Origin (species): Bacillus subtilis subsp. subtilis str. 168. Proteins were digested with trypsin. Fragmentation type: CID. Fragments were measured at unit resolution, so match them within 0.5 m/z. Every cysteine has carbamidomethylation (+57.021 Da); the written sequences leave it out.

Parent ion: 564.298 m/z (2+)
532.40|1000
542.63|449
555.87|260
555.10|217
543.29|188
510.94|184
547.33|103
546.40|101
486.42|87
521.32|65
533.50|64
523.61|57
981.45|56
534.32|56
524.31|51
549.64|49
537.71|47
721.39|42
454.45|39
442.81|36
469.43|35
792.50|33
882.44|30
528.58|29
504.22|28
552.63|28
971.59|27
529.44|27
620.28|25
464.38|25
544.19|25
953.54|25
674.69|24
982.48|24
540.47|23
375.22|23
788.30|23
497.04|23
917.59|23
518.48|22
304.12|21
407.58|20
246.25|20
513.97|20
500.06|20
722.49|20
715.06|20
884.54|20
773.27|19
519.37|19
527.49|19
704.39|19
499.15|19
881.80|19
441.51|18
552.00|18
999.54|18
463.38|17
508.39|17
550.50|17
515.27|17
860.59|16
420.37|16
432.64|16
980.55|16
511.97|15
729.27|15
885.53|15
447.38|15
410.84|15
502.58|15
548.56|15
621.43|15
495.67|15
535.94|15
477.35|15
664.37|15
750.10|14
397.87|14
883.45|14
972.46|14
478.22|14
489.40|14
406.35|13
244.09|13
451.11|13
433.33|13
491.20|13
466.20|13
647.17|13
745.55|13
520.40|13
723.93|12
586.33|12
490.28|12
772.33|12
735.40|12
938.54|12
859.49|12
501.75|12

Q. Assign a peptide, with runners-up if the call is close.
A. {"[+43.0058]-LSYTRAM[+15.9949]VK": "strong"}

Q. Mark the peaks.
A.
- prec-H2O^2, 555.10
- y8^2, 486.42
- b8, 981.45
- y6, 721.39
- y7^2, 442.81
- b7, 882.44
- y8, 971.59
- y5, 620.28
- y4, 464.38
- b8+i, 982.48
- y3-H2O, 375.22
- y2, 246.25
- y6+i, 722.49
- b7+i, 883.45
- y8+i, 972.46

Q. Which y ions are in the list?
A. y2, y4, y5, y6, y7 and y8.